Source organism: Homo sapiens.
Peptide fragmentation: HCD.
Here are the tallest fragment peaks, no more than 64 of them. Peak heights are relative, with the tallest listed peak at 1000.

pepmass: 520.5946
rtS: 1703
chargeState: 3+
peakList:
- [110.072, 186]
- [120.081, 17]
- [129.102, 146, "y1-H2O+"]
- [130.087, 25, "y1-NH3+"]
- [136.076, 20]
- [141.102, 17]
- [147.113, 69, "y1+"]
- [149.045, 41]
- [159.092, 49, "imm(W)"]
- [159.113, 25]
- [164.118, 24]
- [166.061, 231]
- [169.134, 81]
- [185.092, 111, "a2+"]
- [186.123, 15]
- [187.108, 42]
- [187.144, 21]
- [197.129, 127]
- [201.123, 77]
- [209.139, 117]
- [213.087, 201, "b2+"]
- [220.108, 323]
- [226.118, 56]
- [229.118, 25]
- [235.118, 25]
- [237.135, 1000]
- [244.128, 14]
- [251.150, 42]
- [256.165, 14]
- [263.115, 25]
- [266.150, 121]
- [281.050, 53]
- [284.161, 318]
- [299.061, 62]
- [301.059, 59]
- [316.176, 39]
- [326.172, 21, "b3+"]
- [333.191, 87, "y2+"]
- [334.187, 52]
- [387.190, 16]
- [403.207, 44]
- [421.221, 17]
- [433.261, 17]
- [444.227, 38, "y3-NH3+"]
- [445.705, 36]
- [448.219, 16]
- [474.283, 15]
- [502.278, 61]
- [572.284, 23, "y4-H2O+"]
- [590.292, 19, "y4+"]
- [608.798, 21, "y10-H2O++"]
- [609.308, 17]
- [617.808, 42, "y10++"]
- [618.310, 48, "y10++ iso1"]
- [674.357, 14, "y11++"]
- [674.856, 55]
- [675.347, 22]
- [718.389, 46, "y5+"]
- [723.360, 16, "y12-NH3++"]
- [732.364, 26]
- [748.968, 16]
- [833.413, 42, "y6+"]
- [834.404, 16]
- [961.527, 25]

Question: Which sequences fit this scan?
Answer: PDLGTDKDKEQWK
Confidence: 99%

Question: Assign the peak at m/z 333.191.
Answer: m/z 333.191 is identified as y2+, representing the last 2 residues (WK), charge 1+.

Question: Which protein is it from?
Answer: L-lactate dehydrogenase A chain (LDHA, P00338), residues 216 to 228.

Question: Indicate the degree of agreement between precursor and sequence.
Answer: The computed m/z is 520.5949; the error is therefore -0.5 ppm.